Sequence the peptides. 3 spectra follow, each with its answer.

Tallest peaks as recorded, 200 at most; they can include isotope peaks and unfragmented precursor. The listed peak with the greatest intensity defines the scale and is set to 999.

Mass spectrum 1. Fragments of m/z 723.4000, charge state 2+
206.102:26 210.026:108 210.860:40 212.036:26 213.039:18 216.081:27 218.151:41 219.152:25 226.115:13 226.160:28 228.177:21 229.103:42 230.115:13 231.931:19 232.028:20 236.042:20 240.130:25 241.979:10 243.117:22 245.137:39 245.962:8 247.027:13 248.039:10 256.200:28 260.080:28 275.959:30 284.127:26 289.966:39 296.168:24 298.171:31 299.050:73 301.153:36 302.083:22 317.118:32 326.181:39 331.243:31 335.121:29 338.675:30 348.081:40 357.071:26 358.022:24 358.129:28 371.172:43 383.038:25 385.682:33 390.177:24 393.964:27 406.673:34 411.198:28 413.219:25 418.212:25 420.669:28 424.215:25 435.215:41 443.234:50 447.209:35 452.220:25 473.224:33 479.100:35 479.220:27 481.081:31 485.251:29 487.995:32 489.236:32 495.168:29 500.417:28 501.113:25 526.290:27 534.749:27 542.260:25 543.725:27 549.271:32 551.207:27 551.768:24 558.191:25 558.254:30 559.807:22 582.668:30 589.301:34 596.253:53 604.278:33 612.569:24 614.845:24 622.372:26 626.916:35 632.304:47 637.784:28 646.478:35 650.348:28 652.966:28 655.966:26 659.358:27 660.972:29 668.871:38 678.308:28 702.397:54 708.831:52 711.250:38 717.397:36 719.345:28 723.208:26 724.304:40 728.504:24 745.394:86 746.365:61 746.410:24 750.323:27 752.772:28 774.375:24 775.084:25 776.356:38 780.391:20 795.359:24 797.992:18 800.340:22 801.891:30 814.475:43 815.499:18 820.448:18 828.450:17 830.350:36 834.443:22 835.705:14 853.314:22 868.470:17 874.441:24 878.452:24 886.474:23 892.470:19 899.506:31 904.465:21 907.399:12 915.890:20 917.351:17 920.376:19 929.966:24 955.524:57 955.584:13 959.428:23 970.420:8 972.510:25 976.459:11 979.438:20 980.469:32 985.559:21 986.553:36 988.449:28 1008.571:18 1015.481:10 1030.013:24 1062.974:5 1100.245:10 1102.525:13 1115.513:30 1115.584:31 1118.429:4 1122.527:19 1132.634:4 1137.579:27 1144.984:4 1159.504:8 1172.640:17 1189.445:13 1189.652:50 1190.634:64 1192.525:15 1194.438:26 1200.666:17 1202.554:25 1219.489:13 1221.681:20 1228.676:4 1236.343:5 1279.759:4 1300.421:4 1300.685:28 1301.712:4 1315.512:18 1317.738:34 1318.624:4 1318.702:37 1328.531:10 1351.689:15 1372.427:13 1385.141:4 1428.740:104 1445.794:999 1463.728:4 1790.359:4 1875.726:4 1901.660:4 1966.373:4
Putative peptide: KQGFGNLPIC(+57.02)IAK (90%)
Theoretical neutral mass: 1444.7861 Da
Matched intensity: 27%
Bond coverage: 10 of 12
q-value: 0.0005
Neutral mass: 1444.785 Da
Annotated peaks:
218.15  y2
814.48  y7
985.56  y9
1132.63  y10
1189.65  y11
659.36  y12++
632.30  b6
745.39  b7
955.52  b9
1115.58  b10
650.35  b12++
1300.69  y12-NH3
240.13  b2-NH3
296.17  b3-H2O
443.23  b4-H2O
413.22  b8-NH3++
549.27  b10-H2O++
1445.79  precursor

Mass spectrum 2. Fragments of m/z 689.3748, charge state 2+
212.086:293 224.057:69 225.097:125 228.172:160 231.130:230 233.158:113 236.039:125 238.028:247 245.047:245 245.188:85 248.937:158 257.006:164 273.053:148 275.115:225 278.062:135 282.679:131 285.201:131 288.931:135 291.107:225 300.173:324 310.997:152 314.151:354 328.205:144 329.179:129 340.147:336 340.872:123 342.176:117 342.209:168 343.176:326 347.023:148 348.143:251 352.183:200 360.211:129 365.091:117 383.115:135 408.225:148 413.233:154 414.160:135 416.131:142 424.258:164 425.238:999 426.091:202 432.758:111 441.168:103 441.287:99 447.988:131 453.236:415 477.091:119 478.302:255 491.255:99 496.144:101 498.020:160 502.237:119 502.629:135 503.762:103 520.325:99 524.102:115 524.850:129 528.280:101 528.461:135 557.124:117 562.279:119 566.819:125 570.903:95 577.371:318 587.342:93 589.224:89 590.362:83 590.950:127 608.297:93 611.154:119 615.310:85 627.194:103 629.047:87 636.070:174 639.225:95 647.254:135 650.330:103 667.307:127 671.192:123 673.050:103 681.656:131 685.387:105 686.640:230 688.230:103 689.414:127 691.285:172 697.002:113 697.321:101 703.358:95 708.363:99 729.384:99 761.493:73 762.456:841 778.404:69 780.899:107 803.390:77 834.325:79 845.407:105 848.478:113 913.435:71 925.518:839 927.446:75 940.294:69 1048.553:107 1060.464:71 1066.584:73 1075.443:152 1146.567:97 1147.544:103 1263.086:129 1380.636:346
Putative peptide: (-17.03)-QLDIYANVALFK (90%)
Theoretical neutral mass: 1376.7340 Da
Matched intensity: 22%
Bond coverage: 5 of 11
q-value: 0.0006
Neutral mass: 1376.735 Da
Annotated peaks:
478.30  y4
577.37  y5
762.46  y7
925.52  y8
340.15  b3
453.24  b4
425.24  a4

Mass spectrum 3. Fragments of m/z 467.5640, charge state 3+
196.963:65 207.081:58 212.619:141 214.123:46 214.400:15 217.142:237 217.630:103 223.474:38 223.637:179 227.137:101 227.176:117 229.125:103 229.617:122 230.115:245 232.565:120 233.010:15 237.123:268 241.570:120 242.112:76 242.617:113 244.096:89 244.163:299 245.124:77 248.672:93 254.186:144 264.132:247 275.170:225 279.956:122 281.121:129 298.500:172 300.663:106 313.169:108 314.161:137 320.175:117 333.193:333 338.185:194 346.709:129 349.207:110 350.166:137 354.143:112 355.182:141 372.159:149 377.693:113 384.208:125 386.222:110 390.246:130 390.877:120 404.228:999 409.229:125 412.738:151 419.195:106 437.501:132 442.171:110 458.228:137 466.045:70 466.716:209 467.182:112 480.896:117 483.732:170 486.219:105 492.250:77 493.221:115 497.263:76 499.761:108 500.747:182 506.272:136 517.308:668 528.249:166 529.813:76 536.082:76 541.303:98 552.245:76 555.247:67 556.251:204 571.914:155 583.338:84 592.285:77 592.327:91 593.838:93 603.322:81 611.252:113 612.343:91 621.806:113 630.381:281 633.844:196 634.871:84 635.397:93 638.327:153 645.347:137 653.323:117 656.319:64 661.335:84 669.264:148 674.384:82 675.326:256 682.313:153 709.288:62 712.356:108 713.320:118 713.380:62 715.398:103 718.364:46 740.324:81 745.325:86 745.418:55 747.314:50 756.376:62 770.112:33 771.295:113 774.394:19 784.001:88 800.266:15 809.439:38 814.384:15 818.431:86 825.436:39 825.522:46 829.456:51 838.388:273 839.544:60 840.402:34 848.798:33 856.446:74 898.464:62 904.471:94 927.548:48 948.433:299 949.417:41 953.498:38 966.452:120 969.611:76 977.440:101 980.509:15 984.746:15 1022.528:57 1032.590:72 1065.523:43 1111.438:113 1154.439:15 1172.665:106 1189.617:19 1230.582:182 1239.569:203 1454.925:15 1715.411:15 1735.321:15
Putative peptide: GLTYQEAM(+15.99)ESKK (85%)
Theoretical neutral mass: 1399.6653 Da
Matched intensity: 11%
Bond coverage: 5 of 11
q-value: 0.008
Neutral mass: 1399.670 Da
Annotated peaks:
638.33  y5
355.18  y6++
838.39  y7
966.45  y8
483.73  y8++
1230.58  y10
948.43  y8-H2O
949.42  y8-NH3
1065.52  y9-CH4SO
556.25  y9-H2O++
244.16  a3

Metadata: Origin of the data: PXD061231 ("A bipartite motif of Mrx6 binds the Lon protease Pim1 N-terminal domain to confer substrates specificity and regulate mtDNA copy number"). The sample derives from Saccharomyces cerevisiae. Digest: trypsin. Instrument | impact II. Fragment peaks have been charge-reduced to 1+ wherever their charge could be determined.